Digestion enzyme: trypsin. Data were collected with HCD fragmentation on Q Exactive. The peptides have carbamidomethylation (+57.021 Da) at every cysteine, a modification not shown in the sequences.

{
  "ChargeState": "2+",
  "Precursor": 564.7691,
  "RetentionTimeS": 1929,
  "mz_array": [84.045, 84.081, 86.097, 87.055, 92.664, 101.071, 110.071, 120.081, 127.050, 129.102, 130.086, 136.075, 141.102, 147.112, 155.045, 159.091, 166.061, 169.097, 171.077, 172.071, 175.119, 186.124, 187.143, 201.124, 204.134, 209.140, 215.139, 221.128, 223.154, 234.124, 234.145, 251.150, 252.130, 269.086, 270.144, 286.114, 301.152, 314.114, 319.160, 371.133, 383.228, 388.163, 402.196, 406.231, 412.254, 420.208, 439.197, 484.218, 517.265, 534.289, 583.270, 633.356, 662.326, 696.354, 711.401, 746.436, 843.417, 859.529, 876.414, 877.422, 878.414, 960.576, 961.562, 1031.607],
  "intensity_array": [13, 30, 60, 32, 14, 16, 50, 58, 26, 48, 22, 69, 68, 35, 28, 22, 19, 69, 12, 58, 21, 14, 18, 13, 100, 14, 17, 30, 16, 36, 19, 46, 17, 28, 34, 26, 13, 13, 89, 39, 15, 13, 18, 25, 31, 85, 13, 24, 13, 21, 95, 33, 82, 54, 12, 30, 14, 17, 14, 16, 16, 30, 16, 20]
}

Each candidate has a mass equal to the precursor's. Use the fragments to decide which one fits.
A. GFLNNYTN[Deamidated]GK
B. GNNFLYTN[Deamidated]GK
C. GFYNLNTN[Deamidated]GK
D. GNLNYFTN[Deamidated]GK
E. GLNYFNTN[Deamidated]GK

GNNFLYTN[Deamidated]GK, labeled B.

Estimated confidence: 0.99
Fragment ions: y(1) 147.112, y(2) 204.134, y(3) 319.160, y(4) 420.208, y(5) 583.270, y(6) 696.354, y(7) 843.417, b(2) 172.071, b(3) 286.114, y(1)-18 129.102, y(1)-17 130.086, y(2)-18 186.124, y(3)-18 301.152, y(4)-18 402.196, b(2)-17 155.045, b(3)-17 269.086, imm K-17 84.081, imm L/I 86.097, imm N 87.055, imm F 120.081, imm Y 136.075